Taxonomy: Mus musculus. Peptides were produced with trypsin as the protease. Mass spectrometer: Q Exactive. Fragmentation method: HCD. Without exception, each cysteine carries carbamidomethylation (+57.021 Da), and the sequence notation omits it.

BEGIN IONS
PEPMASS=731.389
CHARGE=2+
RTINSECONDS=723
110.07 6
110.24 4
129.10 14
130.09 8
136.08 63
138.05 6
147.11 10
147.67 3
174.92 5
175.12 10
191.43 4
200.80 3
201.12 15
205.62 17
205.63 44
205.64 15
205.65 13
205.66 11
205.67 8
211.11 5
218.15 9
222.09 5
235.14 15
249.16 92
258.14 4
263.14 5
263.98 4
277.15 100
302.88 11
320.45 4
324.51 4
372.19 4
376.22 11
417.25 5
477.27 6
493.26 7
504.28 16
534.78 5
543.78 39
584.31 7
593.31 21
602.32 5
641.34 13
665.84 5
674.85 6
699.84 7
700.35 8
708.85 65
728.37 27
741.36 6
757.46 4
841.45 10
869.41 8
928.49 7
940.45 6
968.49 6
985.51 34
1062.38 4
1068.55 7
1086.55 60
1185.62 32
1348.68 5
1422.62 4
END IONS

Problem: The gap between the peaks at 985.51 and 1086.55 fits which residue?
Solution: The peaks are 101.04 apart, matching threonine (T) with residue mass 101.05.

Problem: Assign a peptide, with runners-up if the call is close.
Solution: IYVTGSLSHSAQAK
Chance of being right: 99%
Alternative assignments: n/a

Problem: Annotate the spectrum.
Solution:
110.07 immonium H
129.10 y1-18
130.09 y1-17
136.08 immonium Y
147.11 y1
201.12 y2-17
218.15 y2
235.14 int YV-28
249.16 a2
258.14 int VTG
263.14 int YV
277.15 b2
376.22 b3
417.25 y4
477.27 b4
493.26 y10^2
504.28 y5
534.78 y11-18^2
543.78 y11^2
584.31 y12-18^2
593.31 y12^2
641.34 y6
665.84 y13-18^2
674.85 y13^2
728.37 y7
841.45 y8
928.49 y9
968.49 y10-17
985.51 y10
1068.55 y11-18
1086.55 y11
1185.62 y12
1348.68 y13

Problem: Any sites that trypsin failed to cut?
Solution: None present.

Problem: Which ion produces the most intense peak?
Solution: m/z 277.15: b2, the first 2 residues (IY), charge 1+.

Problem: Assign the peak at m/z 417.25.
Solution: Assignment for m/z 417.25: y4, i.e. the last 4 residues (AQAK), charge 1+.

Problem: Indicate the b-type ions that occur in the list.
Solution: b2, b3 and b4.